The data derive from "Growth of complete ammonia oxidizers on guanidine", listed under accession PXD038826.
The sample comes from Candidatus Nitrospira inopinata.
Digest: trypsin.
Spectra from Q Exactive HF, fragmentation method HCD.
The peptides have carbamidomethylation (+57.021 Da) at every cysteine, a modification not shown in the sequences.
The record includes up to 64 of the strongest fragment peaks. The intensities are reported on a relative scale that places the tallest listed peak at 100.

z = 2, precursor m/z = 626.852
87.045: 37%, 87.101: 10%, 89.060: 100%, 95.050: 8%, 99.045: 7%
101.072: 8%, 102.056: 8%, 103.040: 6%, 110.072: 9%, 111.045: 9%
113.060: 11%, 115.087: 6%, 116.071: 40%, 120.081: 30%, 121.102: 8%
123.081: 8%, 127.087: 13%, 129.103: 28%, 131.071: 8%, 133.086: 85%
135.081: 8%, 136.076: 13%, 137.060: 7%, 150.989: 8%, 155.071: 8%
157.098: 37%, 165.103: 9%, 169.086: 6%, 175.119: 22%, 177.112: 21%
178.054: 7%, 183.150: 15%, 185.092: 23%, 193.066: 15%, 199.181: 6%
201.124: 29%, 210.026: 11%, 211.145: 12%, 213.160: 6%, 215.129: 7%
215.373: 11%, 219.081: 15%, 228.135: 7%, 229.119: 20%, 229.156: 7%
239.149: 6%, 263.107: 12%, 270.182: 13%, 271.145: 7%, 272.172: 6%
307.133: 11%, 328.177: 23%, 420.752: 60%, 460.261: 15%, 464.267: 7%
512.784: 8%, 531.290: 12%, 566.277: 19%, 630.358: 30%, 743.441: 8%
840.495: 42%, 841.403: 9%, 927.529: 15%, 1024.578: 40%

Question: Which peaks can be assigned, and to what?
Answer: {"imm. E": 102.056, "y1": 175.119, "a2": 201.124, "b2": 229.119, "y7^2": 420.752, "y8^2": 464.267, "y4": 531.290, "y5": 630.358, "y6": 743.441, "y7": 840.495, "y8": 927.529, "y9": 1024.578}

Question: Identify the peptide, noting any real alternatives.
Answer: VEPSPIVELNR
Certainty: 99%

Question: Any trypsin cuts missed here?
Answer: Missed sites: 0.

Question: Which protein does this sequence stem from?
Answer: RNA polymerase subunit sigma-24 (NITINOP_1532, A0A0S4KVU3), residues 329 to 339.